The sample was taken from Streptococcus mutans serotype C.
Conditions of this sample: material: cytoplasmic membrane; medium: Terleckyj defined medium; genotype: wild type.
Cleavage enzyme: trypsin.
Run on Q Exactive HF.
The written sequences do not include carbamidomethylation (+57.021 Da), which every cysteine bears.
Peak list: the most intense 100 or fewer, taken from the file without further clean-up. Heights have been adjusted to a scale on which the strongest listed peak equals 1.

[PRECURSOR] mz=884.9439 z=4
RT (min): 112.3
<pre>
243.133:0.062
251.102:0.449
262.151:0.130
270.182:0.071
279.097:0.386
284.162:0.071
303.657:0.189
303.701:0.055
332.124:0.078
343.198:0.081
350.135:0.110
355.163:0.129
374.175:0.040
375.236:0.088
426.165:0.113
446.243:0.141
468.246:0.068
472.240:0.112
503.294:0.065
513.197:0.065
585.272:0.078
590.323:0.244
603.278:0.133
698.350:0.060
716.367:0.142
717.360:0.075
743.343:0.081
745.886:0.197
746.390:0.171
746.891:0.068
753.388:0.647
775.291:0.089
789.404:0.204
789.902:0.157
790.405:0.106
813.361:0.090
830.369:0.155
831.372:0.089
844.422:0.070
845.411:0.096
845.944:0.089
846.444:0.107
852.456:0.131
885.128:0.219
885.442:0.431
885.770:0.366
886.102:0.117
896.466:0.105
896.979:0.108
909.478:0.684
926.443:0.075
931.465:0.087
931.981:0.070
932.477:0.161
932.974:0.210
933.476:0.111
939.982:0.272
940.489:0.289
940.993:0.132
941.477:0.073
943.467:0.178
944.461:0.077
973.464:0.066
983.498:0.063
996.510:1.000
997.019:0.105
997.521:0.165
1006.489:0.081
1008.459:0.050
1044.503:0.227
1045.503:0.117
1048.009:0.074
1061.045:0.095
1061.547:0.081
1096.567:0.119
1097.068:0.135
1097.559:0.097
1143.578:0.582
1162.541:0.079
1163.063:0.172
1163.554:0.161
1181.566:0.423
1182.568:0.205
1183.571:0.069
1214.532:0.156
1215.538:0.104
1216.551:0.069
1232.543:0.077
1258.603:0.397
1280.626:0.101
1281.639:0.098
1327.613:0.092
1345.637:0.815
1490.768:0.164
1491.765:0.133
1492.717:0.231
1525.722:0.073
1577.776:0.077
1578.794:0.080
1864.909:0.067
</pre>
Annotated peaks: y5 at 585.27, y7 at 743.34, y8 at 830.37, y9 at 943.47, y10 at 1044.50, y11 at 1181.57, y12 at 1280.63, y14 at 1490.77, y14++ at 745.89, y15++ at 789.40, y16++ at 845.94, y17++ at 896.47, y18++ at 939.98, y20++ at 1061.05, y21++ at 1096.57, b3 at 343.20, b4 at 472.24, b5 at 603.28, b6 at 716.37, b7 at 844.42, b8 at 973.46, b11 at 1232.54, b12 at 1345.64, y9-NH3 at 926.44, y18-NH3++ at 931.47, b6-H2O at 698.35, b11-H2O at 1214.53, b12-H2O at 1327.61, IE internal at 243.13, IEM internal at 374.18, y14++ isotope at 746.39, y14++ 2nd isotope at 746.89, y15++ isotope at 789.90, y15++ 2nd isotope at 790.41, y8 isotope at 831.37, y16++ isotope at 846.44, y18++ isotope at 940.49, y18++ 2nd isotope at 940.99, y10 isotope at 1045.50, y20++ isotope at 1061.55, y21++ isotope at 1097.07, y11 isotope at 1182.57, y11 2nd isotope at 1183.57, b11-H2O isotope at 1215.54, b11-H2O 2nd isotope at 1216.55, y12 isotope at 1281.64, y14 isotope at 1491.77
Possible identities:
1. TQIEMLQEDGSIAELSTLSPLVHTLSGTTHGDR 99%
PTMs: none | Molecular formula: C149H246N42O55S | Error: +0.0 ppm | Explained intensity: 41% | Cleavages seen: 21 of 32 | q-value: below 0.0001 | Organism: Streptococcus mutans | Residues whose order the peaks leave open: T1-I3, D9-S11, E14-L15, P20-L21, G27-T28, T29-R33